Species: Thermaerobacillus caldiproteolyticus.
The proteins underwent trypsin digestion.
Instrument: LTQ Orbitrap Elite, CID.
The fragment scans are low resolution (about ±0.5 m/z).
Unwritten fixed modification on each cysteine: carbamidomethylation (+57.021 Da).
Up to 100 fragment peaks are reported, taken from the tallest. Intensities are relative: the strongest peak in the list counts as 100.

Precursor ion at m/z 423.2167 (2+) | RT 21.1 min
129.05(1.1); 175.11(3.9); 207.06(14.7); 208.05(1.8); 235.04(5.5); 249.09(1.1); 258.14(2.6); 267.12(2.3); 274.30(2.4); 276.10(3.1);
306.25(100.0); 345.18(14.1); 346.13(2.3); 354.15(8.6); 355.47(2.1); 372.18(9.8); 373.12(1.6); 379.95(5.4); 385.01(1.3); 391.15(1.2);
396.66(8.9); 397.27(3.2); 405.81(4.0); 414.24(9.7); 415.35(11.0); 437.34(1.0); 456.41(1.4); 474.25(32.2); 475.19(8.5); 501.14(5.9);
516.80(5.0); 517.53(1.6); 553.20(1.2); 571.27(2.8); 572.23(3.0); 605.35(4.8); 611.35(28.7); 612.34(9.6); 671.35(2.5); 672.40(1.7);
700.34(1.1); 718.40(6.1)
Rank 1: SFHEAVR
Reliability: very high, 99%
Lower-ranked matches: none found
Modifications: none
Elemental formula: C37H56N12O11
Calculated mass: 844.4192 Da
Share of listed intensity explained: 77%
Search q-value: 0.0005
Protein: Enoyl-CoA hydratase (HNR31_000487, A0A7V9Z4D7)
Location: 218-224
Organism: Thermaerobacillus caldiproteolyticus
Observed mass: 844.419 Da
Stretches of unproven order: S1-F2
Fragment annotation:
y5++: 306.25
y4: 474.25
y5: 611.35
a2: 207.06
y3: 345.18
b3: 372.18
precursor-H2O++: 414.24
y5 iso1: 612.34
b3-H2O: 354.15
y4 iso1: 475.19
b4: 501.14
b2: 235.04
y1: 175.11
b5: 572.23
b6: 671.35
y2: 274.30
b3 iso1: 373.12